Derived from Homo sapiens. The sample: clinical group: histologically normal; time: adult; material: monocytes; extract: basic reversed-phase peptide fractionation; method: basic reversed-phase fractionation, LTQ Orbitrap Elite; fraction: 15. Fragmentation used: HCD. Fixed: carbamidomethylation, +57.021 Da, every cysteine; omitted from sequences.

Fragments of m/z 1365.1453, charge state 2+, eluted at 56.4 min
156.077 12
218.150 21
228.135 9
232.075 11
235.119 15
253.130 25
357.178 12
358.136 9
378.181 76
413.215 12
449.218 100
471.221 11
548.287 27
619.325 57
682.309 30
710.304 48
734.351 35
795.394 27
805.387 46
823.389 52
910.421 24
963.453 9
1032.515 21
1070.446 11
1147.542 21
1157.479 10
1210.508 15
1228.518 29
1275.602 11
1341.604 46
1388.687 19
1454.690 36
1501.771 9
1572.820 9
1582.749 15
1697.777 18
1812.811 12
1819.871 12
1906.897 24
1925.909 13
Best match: GAVNACHLSCSALLQDNIADAVACAK, high
Chemical formula: C111H185N35O39S3
Calculated mass: 2728.2731 Da
Precursor mass error: +1.1 ppm
Explained intensity: 91%
Protein: Lysozyme C (LYZ, P61626)
Fragment matches:
| m/z | ion |
|---|---|
| 218.150 | y(2) |
| 228.135 | b(3) |
| 232.075 | internal-AC |
| 357.178 | internal-LQD |
| 358.136 | internal-QDN |
| 378.181 | y(3) |
| 413.215 | b(5) |
| 449.218 | y(4) |
| 471.221 | internal-LQDN |
| 548.287 | y(5) |
| 619.325 | y(6) |
| 682.309 | a(7) |
| 710.304 | b(7) |
| 734.351 | y(7) |
| 795.394 | a(8) |
| 805.387 | y(8) |
| 823.389 | b(8) |
| 910.421 | b(9) |
| 1032.515 | y(10) |
| 1070.446 | b(10) |
| 1147.542 | y(11) |
| 1157.479 | b(11) |
| 1210.508 | b(12)-H2O |
| 1228.518 | b(12) |
| 1275.602 | y(12) |
| 1341.604 | b(13) |
| 1388.687 | y(13) |
| 1454.690 | b(14) |
| 1501.771 | y(14) |
| 1572.820 | y(15) |
| 1582.749 | b(15) |
| 1697.777 | b(16) |
| 1819.871 | y(17) |
| 1906.897 | y(18) |